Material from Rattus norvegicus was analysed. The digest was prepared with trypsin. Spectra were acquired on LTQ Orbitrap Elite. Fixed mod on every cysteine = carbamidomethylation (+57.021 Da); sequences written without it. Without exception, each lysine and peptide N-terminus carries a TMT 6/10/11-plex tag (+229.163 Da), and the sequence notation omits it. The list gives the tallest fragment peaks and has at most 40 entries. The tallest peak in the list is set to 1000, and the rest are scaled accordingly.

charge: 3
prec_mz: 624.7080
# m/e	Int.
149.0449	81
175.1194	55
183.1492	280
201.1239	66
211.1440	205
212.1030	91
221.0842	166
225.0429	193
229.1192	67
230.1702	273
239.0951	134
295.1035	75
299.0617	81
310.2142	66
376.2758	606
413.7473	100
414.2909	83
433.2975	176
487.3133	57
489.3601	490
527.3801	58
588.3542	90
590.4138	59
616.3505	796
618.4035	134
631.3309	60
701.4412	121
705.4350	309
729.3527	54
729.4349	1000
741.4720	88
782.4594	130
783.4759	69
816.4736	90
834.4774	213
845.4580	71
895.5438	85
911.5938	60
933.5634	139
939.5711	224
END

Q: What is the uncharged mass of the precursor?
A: Mass (neutral) 1871.102 Da, computed as (m/z − 1.00728) × 3.

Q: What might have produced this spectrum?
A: SLGEIPIVESEIK [very high]

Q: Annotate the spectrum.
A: 376.2758 y_1; 489.3601 y_2; 618.4035 y_3; 705.4350 y_4; 834.4774 y_5; 487.3133 b_3; 616.3505 b_4; 729.4349 b_5; 939.5711 b_7; 816.4736 y_5-H2O; 588.3542 a_4; 701.4412 a_5; 183.1492 int. IP-CO; 201.1239 int. VE-CO; 211.1440 int. IP; 229.1192 int. VE; 310.2142 int. PIV; 230.1702 tag ion

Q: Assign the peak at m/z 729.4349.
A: The peak at m/z 729.4349 is the ion b_5, which here means the first 5 residues (SLGEI), charge 1+.